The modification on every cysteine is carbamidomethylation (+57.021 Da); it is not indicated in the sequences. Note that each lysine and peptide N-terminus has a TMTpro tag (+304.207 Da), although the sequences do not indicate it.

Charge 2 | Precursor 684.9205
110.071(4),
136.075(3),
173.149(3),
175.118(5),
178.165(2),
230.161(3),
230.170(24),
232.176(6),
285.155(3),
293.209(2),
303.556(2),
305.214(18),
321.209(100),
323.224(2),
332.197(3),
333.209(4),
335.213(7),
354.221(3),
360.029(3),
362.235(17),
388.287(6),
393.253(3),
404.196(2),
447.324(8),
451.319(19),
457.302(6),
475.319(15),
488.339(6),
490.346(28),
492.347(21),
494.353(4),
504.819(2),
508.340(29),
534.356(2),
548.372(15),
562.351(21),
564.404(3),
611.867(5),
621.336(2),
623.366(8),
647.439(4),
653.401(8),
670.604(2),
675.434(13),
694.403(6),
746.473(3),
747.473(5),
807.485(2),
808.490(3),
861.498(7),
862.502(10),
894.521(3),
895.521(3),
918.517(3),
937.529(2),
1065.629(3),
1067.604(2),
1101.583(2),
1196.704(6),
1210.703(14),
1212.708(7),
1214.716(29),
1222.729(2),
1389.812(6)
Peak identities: cleaved tag at 305.21; b1 at 362.24; a2 at 447.32; y1 at 451.32; b2 at 475.32; y2 at 508.34; a3 at 534.36; b3 at 562.35; y3 at 623.37; a4 at 647.44; b4 at 675.43; y4 at 694.40; b5 at 746.47; y5 at 807.49; b6 at 861.50; y6 at 894.52; b7 at 918.52
Best hit: GLSLADGK
Confidence: 0.99
Alternatives: -
Calculated mass: 1367.8270 Da; Precursor mass error: -0.4 ppm; Backbone bonds with an ion: 7 of 7; Protein match: Collagen alpha-2(XI) chain (Col11a2, Q64739); Protein positions: 141-148; Species: Mus musculus

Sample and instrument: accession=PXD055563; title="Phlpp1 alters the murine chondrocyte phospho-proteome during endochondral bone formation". The sample was obtained from Mus musculus. Cleavage enzyme: trypsin. MS instrument: Orbitrap Fusion Lumos.